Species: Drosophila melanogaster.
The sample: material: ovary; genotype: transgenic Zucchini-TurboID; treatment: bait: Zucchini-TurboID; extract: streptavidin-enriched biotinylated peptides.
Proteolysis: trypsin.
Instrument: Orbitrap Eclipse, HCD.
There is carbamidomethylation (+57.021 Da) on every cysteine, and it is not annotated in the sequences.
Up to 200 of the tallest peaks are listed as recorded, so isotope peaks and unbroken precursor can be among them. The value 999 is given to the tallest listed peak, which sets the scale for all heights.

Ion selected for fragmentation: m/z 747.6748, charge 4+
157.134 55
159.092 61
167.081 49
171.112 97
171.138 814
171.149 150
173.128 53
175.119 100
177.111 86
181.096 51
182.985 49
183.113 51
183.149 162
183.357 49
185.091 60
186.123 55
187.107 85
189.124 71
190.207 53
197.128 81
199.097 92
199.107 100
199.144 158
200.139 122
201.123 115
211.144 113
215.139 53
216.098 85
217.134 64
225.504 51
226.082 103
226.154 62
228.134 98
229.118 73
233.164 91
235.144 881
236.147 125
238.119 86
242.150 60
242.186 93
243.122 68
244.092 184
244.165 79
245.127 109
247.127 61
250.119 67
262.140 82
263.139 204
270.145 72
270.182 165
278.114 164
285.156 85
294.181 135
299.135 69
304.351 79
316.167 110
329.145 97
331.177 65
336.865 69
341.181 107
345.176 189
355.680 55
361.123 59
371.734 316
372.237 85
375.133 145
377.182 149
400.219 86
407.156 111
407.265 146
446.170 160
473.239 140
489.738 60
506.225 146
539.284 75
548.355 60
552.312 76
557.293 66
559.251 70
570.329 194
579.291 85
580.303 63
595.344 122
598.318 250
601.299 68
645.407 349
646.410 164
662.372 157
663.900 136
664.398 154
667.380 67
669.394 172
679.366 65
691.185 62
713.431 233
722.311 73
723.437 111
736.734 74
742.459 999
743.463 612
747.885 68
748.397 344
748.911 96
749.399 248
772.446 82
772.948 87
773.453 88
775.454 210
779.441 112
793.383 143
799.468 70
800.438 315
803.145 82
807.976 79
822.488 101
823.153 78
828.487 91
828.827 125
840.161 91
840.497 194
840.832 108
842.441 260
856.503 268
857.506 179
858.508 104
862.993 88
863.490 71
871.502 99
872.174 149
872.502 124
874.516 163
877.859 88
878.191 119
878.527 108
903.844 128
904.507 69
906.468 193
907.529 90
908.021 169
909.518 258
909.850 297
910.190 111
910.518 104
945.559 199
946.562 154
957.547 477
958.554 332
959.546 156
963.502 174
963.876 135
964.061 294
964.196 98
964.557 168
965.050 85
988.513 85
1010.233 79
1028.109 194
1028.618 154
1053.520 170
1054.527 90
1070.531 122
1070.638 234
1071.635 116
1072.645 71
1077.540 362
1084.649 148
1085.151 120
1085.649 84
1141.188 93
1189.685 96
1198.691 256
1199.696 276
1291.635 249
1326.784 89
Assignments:
  175.12 y(1)
  548.36 y(4)
  645.41 y(5)
  742.46 y(6)
  371.73 y(6)++
  856.50 y(7)
  957.55 y(8)
  1070.64 y(9)
  1198.69 y(10)
  1326.78 y(11)
  663.90 y(11)++
  713.43 y(12)++
  871.50 y(15)++
  263.14 b(2)
  377.18 b(3)
  506.23 b(4)
  862.99 y(15)-NH3++
  245.13 b(2)-H2O
  679.37 b(12)-NH3++
  235.14 a(2)
  316.17 MAI internal
  375.13 NEM internal
  400.22 IAQS internal
  407.16 YNE internal
  446.17 NEMA internal
  236.15 a(2) 13C
  372.24 y(6)++ 13C
  646.41 y(5) 13C
  664.40 y(11)++ 13C
  743.46 y(6) 13C
  857.51 y(7) 13C
  858.51 y(7) 13C2
  863.49 y(15)-NH3++ 13C
  958.55 y(8) 13C
  1071.64 y(9) 13C
  1072.65 y(9) 13C2
  1199.70 y(10) 13C
Suggested sequence: VYNEMAIIKIAQSTVKQLTNPPLIFR
Reliability: confident, 99%
Modified residues: none | Molecular formula: C137H227N35O37S | Error: +0.8 ppm | Explained intensity: 33% | Backbone bonds with an ion: 14 of 25